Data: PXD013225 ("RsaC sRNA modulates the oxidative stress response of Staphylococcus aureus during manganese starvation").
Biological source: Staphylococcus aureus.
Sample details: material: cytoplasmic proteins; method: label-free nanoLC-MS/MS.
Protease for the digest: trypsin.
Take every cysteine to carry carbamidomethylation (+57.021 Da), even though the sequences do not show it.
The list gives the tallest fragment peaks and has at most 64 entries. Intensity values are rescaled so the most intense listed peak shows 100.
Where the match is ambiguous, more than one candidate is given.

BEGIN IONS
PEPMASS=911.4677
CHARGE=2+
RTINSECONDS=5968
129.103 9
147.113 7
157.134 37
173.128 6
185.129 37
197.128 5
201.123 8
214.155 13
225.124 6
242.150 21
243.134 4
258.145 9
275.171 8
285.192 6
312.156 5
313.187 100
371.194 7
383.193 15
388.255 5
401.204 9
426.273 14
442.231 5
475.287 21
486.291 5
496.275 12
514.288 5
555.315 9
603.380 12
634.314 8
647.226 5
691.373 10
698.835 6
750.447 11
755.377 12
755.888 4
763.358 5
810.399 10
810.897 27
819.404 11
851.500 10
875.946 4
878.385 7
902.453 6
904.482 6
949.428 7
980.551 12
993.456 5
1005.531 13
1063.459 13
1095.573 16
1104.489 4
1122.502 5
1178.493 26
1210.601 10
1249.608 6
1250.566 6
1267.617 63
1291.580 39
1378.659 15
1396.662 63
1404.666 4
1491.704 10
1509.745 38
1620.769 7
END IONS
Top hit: ALQIEGDDETFKSLQK
P(correct): 99%
Other possibilities: none in contention
PTMs: none; Precursor mass error: +2.9 ppm; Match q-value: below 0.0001; Protein: Protein GrpE (grpE, P63191); Position in protein: 120-135; Order taken from the database: none
Peaks accounted for:
b3 313.187
y11 1267.617
y12 1396.662
y13 1509.745
b2 185.129
a2 157.134
y14-NH3(2+) 810.897
y4 475.287
internal LQ 242.150
y9 1095.573
y12-H2O 1378.659
b4 426.273
internal LQ-CO 214.155
y5 603.380
y13(2+) 755.377
y8 980.551
y14(2+) 819.404
y6 750.447
y14-H2O(2+) 810.399
y10 1210.601
y7 851.500
y1-H2O 129.103
b5 555.315
y2-NH3 258.145
y2 275.171
internal SL 201.123
y11(2+) 634.314
y1 147.113
y14-NH3 1620.769
internal QIE 371.194
y11-H2O 1249.608
internal SL-CO 173.128
y12(2+) 698.835
precursor-H2O(2+) 902.453
a3 285.192
internal IE-H2O 225.124
y3 388.255
y15(2+) 875.946
internal IE 243.134